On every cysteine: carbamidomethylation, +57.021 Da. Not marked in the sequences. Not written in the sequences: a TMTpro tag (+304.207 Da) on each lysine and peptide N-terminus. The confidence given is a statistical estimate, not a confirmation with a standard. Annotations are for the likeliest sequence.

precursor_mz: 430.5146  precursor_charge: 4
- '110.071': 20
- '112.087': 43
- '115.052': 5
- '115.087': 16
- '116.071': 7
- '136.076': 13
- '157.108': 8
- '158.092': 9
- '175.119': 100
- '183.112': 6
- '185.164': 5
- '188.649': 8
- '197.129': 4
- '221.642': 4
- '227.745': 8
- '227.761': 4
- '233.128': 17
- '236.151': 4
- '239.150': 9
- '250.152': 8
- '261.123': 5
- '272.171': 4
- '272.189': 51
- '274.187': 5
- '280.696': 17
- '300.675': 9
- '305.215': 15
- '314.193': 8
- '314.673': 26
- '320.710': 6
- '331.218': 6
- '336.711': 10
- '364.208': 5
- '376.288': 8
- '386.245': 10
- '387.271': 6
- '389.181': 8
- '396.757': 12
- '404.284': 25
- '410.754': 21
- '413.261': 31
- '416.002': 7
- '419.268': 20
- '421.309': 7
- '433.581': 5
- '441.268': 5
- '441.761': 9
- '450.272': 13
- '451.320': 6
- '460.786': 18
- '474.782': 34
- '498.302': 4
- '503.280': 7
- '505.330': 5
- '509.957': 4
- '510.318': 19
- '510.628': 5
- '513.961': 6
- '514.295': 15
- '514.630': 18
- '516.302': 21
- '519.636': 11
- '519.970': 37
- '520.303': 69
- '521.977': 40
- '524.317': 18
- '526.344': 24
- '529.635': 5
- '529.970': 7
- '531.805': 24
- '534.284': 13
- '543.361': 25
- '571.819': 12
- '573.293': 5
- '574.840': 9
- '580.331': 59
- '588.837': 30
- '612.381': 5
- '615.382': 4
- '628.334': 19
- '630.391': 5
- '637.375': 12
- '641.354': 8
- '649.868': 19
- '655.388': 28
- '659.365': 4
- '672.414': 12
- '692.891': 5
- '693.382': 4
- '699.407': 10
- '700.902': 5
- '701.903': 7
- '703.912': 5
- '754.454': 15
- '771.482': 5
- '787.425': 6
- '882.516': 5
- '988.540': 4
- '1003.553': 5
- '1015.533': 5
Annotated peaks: {"imm. R-NH3": 112.087, "imm. Y": 136.076, "y1-H2O": 157.108, "y1-NH3": 158.092, "y1": 175.119, "int PY-CO": 233.128, "int PY": 261.123, "y4^2": 272.189, "b2^2": 280.696, "cleaved tag": 305.215, "y2-NH3": 314.193, "b3-NH3^2": 320.710, "y2": 331.218, "y5^2": 336.711, "a1": 376.288, "y6^2": 386.245, "int PYQ": 389.181, "b1": 404.284, "b4^2": 410.754, "y3-NH3": 413.261, "y7-H2O^2": 441.268, "y7-NH3^2": 441.761, "y7^2": 450.272, "b5^2": 474.782, "int ELVR": 498.302, "b6^2": 524.317, "y4-NH3": 526.344, "y8^2": 531.805, "b2-NH3": 543.361, "y9-NH3^2": 571.819, "y9^2": 580.331, "b7^2": 588.837, "y10-NH3^2": 649.868, "y5-NH3": 655.388, "y5": 672.414, "y6-NH3": 754.454, "y6": 771.482, "y7-NH3": 882.516}
Ranked matches:
* VRPYQVELVRR - 99%
Calculated mass: 1718.0276 Da
Precursor error: +1.0 ppm
Share of listed intensity explained: 54%
Cleavages seen: 9 of 10
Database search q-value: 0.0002
Neutral mass: 1718.029 Da

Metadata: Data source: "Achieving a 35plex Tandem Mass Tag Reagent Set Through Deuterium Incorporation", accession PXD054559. Sample source (organism): Homo sapiens. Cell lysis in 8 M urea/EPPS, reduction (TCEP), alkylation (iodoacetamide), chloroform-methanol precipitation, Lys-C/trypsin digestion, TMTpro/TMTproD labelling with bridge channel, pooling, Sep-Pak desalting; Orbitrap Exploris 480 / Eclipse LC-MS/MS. Sample conditions: material: cells. Digestion enzyme: trypsin. Frag. method: HCD.